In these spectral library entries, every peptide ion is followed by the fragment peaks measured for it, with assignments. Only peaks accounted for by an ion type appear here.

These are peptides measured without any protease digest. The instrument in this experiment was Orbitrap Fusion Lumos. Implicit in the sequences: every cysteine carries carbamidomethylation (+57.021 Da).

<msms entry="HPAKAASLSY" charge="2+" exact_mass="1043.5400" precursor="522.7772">
<Mz>110.07 136.08 173.13 182.08 201.12 235.12 269.11 288.14 297.19 445.24 526.30 576.32 645.35 663.35 748.44 758.43 776.44 810.44 835.47 845.46 863.47 889.47 907.48</Mz>
<rel>677 146 100 410 87 211 591 70 52 49 55 103 265 119 477 463 406 138 300 436 314 60 999</rel>
<ann>"immonium H" "immonium Y" "int. SL-CO" "y1" "int. SL" "b2" "y2" "b3-H2O" "int. PAK" "y9-H2O^2+" "int. PAKAAS" "b6" "b7-H2O" "b7" "a8" "b8-H2O" "b8" "y8" "a9" "b9-H2O" "b9" "y9-H2O" "y9"</ann>
</msms>
Match confidence: 0.99

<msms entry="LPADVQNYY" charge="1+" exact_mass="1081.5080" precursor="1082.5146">
<Mz>136.08 183.15 211.14 282.18 284.12 286.14 342.18 343.16 345.14 379.20 383.19 397.21 406.17 457.20 468.28 496.28 511.25 569.23 596.34 606.32 624.33 625.29 721.35 738.38 873.44 901.44</Mz>
<rel>179 145 175 79 999 38 65 79 73 56 557 763 78 37 471 226 394 90 56 33 156 158 54 119 32 56</rel>
<ann>"immonium Y" "a2" "b2" "b3" "int. PAD" "int. ADV" "int. VQN" "int. DVQ" "y2" "b4-H2O" "int. PADV" "b4" "int. QNY" "int. DVQN" "a5" "b5" "int. PADVQ" "y4-H2O" "a6" "b6-H2O" "b6" "int. PADVQN" "b7-NH3" "b7" "a8" "b8"</ann>
</msms>
Match confidence: 0.99